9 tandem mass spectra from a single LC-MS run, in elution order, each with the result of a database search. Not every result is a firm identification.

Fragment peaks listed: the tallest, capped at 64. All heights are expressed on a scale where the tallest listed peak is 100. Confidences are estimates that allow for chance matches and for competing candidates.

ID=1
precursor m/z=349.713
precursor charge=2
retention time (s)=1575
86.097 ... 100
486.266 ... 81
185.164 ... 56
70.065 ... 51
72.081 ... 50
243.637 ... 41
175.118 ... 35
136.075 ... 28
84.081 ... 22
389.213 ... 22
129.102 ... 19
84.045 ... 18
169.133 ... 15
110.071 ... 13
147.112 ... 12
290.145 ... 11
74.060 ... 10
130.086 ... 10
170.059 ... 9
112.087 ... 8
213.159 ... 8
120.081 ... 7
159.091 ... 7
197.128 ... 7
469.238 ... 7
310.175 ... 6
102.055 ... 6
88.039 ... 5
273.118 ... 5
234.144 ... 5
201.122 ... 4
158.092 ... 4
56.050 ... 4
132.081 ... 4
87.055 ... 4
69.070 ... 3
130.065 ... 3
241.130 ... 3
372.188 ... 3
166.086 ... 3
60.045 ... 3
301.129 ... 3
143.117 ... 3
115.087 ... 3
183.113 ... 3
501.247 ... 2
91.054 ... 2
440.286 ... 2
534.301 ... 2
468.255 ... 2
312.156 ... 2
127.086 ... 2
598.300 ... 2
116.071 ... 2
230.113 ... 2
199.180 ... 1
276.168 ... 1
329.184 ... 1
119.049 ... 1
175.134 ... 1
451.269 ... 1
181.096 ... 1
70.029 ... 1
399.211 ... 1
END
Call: no reliable match

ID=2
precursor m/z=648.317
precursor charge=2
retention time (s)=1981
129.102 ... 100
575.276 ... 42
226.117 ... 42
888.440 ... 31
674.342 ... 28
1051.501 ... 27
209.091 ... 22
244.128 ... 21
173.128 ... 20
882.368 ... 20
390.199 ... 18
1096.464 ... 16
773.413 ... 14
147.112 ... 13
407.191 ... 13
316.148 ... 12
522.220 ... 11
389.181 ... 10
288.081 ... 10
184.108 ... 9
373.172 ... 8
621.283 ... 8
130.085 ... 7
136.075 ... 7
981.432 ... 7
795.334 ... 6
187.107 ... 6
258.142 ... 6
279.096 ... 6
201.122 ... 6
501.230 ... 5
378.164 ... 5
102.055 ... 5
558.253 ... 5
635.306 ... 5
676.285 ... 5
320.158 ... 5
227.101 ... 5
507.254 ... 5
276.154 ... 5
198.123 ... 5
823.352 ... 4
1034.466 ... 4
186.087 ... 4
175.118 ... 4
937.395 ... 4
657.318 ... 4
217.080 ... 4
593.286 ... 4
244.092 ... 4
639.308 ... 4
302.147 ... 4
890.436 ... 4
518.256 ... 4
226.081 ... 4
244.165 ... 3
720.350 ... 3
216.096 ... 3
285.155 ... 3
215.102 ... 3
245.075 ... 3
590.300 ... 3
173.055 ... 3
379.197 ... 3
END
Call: no reliable match
Part of the spectrum fits: DKYDVVGQNEK, charge 2, m/z 647.82; its peaks: 147.112 [y1+]; 244.128 [b2+]; 276.154 [y2+]; 390.199 [y3+]; 407.191 [b3+]; 518.256 [y4+]; 522.220 [b4+]; 575.276 [y5+]; 674.342 [y6+]; 773.413 [y7+]; 888.440 [y8+]; 1051.501 [y9+]

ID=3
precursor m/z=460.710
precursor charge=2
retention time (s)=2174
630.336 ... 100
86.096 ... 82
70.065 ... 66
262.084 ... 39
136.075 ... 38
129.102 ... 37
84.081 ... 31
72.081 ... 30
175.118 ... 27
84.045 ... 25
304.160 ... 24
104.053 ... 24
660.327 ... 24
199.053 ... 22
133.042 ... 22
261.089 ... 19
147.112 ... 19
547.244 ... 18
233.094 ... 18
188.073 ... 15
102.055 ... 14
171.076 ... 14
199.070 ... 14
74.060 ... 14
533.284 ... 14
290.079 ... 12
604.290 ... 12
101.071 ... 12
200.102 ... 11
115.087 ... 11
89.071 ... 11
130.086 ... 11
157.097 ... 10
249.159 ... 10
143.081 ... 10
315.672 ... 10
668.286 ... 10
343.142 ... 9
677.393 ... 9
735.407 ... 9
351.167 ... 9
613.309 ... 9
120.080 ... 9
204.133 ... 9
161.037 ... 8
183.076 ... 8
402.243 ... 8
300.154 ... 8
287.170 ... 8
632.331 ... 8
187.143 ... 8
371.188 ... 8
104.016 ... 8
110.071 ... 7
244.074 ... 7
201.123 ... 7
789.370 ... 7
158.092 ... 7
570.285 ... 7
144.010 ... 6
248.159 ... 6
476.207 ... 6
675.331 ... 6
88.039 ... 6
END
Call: MELAGDER
Reliability: 90%
Peaks accounted for: 84.045 [imm(E-H2O)]; 86.096 [imm(L/I)]; 88.039 [imm(D)]; 102.055 [imm(E)]; 104.053 [imm(M)]; 158.092 [y1-NH3+]; 175.118 [y1+]; 233.094 [a2+]; 261.089 [b2+]; 304.160 [y2+]; 371.188 [int(ELAG)]; 476.207 [y4+]; 547.244 [y5+]; 660.327 [y6+]; 789.370 [y7+]

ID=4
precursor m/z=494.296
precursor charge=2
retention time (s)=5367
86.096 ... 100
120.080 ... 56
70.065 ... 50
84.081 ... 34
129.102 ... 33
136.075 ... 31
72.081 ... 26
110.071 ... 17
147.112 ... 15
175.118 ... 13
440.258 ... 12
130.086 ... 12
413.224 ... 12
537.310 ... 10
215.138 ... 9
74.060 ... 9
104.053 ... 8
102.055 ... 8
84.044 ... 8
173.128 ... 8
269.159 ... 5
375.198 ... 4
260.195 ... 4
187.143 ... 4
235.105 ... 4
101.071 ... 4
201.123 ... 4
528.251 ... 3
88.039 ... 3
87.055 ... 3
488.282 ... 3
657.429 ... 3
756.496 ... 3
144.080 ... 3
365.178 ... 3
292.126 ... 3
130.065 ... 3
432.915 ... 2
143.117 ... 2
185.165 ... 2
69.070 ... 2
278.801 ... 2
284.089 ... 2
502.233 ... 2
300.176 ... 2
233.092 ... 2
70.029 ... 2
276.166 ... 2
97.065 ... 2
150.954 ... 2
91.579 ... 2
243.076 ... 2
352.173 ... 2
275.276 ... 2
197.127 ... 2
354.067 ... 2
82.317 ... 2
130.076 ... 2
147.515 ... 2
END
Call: no confident match

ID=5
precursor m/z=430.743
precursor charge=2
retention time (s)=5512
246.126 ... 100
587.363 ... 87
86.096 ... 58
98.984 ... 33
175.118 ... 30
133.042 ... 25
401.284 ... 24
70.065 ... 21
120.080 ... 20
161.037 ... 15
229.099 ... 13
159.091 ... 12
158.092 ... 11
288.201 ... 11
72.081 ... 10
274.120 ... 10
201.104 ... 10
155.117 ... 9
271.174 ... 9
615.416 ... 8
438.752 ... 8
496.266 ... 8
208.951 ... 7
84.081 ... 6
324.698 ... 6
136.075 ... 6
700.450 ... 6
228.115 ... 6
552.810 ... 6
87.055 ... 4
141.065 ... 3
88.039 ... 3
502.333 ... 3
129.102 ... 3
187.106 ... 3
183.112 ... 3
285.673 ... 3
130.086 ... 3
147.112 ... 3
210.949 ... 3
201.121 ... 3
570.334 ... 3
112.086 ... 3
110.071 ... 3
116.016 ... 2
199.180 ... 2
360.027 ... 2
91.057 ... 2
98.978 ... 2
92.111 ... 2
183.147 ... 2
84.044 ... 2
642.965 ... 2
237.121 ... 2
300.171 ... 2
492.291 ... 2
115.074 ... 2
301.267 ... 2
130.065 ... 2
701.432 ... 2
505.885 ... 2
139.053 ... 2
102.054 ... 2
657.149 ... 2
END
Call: no reliable match

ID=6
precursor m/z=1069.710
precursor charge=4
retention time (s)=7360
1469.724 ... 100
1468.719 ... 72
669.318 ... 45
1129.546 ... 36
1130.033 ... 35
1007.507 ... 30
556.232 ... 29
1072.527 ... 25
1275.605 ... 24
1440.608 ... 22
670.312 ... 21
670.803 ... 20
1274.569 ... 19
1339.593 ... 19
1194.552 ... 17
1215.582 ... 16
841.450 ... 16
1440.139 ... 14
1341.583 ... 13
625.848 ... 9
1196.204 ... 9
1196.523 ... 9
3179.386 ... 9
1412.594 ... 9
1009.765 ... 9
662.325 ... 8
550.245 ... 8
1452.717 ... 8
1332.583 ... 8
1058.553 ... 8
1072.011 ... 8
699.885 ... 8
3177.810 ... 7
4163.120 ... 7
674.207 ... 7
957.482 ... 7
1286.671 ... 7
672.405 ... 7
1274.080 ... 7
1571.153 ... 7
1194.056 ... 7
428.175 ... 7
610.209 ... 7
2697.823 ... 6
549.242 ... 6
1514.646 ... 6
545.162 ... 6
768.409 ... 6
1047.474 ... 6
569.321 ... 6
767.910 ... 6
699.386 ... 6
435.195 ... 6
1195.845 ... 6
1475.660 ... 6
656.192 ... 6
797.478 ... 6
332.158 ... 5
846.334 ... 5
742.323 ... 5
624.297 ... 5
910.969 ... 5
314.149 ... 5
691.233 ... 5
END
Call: no reliable match

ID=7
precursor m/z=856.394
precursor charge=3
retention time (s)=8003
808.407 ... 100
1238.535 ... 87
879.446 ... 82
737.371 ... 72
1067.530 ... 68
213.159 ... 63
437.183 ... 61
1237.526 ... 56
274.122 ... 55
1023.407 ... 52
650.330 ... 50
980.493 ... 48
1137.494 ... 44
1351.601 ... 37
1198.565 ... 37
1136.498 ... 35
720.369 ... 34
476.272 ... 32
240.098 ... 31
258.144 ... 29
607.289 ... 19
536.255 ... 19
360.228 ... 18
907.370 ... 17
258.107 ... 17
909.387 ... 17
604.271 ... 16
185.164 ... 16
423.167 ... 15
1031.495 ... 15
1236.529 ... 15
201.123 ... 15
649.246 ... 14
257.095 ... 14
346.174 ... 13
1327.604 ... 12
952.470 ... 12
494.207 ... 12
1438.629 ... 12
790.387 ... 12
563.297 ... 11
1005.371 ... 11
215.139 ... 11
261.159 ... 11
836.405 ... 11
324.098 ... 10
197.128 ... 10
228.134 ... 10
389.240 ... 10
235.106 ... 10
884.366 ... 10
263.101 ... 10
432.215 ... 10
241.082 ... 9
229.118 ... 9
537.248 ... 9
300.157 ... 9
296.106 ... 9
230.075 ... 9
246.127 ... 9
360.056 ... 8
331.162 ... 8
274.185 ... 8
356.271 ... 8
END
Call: none found
Part of the spectrum fits: LC(+57.02)YVALDFEQEMSTAASSSSLEK, charge 3, m/z 856.06; its peaks: 274.122 [b2+]; 389.240 [y3+]; 437.183 [b3+]; 476.272 [y4+]; 536.255 [b4+]; 607.289 [b5+]; 737.371 [y7+]; 808.407 [y8+]; 879.446 [y9+]; 980.493 [y10+]; 1198.565 [y12+]; 1327.604 [y13+]

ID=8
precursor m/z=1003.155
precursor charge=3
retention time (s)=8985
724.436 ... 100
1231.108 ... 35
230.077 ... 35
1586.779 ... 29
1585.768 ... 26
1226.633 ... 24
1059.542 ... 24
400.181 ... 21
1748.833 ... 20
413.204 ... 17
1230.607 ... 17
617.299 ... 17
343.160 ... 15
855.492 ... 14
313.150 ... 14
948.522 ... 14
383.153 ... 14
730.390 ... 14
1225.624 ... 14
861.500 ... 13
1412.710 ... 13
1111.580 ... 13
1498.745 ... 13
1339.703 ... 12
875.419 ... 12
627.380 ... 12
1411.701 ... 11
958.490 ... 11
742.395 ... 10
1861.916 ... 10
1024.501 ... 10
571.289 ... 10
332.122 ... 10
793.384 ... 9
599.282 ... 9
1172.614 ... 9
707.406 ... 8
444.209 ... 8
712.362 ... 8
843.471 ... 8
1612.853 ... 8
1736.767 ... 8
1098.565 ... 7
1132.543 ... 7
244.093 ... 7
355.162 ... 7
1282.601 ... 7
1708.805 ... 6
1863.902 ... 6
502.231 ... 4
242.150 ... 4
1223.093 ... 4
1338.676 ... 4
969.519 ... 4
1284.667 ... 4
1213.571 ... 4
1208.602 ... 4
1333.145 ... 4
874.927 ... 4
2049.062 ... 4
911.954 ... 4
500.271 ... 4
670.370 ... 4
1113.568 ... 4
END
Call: no confident match

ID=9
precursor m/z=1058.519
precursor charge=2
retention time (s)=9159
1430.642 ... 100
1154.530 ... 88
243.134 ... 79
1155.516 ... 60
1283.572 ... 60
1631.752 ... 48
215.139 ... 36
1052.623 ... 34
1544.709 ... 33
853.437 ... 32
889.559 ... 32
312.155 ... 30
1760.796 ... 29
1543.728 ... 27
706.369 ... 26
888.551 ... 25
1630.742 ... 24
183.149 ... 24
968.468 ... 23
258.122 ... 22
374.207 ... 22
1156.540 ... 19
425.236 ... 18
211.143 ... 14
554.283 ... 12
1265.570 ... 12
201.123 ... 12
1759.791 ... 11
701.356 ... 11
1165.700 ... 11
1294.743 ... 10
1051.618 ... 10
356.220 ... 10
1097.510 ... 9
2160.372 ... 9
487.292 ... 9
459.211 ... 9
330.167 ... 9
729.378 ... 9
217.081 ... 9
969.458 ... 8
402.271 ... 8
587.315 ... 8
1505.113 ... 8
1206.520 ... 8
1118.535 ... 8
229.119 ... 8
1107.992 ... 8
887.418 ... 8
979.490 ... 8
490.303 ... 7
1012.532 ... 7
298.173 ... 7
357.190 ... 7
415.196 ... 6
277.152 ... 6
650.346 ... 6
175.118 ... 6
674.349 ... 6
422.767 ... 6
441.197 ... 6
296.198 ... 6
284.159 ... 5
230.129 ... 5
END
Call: no peptide assigned
Part of the spectrum fits: IEIESLFEGEDFSETLTR, charge 2, m/z 1058.01; its peaks: 175.118 [y1+]; 243.134 [b2+]; 356.220 [b3+]; 706.369 [y6+]; 853.437 [y7+]; 968.468 [y8+]; 1097.510 [y9+]; 1154.530 [y10+]; 1283.572 [y11+]; 1430.642 [y12+]; 1543.728 [y13+]; 1759.791 [y15+]

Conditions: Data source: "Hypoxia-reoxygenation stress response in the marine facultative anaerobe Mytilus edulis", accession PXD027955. The sample was taken from Mytilus edulis. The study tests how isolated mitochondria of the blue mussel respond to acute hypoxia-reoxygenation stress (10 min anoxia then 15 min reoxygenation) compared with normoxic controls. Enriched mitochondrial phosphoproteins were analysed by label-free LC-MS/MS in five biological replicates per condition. Recorded for this sample: material: digestive gland mitochondria; extract: phosphoprotein enrichment; treatment: hypoxia-reoxygenation (10 min anoxia, 15 min reoxygenation). The protease here was trypsin. The experiment used Q Exactive as its mass spectrometer.